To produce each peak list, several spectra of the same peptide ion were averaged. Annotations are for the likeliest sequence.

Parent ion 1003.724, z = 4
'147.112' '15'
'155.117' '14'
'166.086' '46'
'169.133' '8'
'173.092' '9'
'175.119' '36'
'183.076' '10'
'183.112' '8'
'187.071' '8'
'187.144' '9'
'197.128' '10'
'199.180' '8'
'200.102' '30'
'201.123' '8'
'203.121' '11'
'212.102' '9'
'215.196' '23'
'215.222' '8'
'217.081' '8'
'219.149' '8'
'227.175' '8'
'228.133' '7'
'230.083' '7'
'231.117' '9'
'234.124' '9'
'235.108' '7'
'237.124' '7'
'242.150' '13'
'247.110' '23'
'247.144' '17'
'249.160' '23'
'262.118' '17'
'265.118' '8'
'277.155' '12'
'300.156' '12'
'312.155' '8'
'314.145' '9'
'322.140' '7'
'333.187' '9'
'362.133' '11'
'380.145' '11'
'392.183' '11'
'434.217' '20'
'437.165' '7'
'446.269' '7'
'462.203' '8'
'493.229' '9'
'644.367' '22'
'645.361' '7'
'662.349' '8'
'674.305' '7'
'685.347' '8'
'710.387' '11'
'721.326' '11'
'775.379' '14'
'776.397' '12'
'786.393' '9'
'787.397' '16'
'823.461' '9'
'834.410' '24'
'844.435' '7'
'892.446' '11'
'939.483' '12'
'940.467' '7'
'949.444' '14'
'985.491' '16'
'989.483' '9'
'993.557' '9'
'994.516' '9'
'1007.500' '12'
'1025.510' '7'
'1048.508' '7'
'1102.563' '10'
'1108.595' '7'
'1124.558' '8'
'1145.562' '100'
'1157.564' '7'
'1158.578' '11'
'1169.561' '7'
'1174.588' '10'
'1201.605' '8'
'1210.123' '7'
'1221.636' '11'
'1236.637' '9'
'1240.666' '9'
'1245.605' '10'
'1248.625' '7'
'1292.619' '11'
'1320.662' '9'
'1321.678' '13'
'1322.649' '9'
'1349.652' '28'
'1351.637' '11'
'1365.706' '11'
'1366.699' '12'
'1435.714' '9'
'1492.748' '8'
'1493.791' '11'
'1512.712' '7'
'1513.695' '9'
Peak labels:
- y1 +R, 175.12
- y3 +GT, 333.19
- y4 +I, 446.27
- y6 +TY, 710.39
- y7 +L, 823.46
- y9 +GL, 993.56
- y10 +N[Deamidated], 1108.60
- y12 +EE, 1366.70
- y20++, 1169.56
- b2 +VM[Oxidation], 247.11
- y12-NH3, 1349.65
- b2-CH4SO, 183.11
Putative IDs:
* VM[Oxidation]FNPGDTITSHDGWQMQVEEVKEEN[Deamidated]GLLTYIGTR (prob. 80%)
* VM[Oxidation]FN[Deamidated]PGDTITSHDGWQMQVEEVKEENGLLTYIGTR (prob. 10%)
* other (prob. 10%)

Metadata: The sample analysed here came from Escherichia coli. Fragmentation mode: HCD.